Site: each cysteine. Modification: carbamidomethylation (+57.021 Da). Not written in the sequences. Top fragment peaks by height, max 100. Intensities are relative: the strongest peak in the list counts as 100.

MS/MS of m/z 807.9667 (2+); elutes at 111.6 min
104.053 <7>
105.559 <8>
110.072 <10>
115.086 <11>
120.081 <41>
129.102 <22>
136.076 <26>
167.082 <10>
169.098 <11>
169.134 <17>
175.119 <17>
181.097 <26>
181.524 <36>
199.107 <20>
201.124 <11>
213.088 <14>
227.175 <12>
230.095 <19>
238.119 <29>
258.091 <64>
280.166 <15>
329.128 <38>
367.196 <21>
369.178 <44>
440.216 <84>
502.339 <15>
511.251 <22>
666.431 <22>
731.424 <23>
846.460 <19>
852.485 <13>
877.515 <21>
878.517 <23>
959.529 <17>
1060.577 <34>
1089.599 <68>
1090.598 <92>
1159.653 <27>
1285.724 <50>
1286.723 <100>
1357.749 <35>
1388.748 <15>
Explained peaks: y10+ (1060.58) | y11+ (1159.65) | y7+ (731.42) | y8+ (846.46) | y1+ (175.12) | y9+ (959.53) | y14+ (1388.75) | b2+ (227.18) | M immonium (104.05)
ID: ILSAAVTLDGLAAMLR - 0.90
Mods: none | Chemical formula: C71H127N19O21S | Calculated mass: 1613.9175 Da | Intensity explained: 14% | Bond coverage: 7 of 15 | Observed mass: 1613.919 Da | Order taken from the database: S3-A5, G10-L15

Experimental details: Biological source: Toxoplasma gondii ME49. Sample conditions: strain: ME49; extract: in-gel tryptic digest. Digestion enzyme: trypsin. Analysis was carried out on Orbitrap Eclipse.